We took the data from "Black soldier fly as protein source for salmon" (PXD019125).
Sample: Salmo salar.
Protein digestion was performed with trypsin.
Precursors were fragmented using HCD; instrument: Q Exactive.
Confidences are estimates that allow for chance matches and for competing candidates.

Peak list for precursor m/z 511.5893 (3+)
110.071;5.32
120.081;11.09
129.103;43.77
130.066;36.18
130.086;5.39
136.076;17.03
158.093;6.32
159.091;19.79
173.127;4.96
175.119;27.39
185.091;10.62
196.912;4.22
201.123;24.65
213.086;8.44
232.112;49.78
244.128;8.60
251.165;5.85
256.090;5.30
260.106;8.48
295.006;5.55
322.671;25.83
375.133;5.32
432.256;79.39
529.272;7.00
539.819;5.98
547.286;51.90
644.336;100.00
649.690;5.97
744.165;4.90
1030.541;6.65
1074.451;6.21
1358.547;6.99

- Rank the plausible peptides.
  C[Carbamidomethyl]VDKSWIPDGTVR 99%

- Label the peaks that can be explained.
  {"y6": 644.34, "y4": 432.26, "y5": 547.29, "a2": 232.11, "y1": 175.12, "y6²⁺": 322.67, "internal-TV": 201.12, "Imm-W": 159.09, "internal-PD-CO": 185.09, "internal-DK": 244.13, "b2": 260.11, "internal-PD": 213.09, "y5-H2O": 529.27, "y9": 1030.54, "y1-NH3": 158.09, "b3": 375.13, "internal-TV-CO": 173.13}

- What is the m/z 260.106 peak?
  mz=260.106; ion=b2; description=the first 2 residues (CV), charge 1+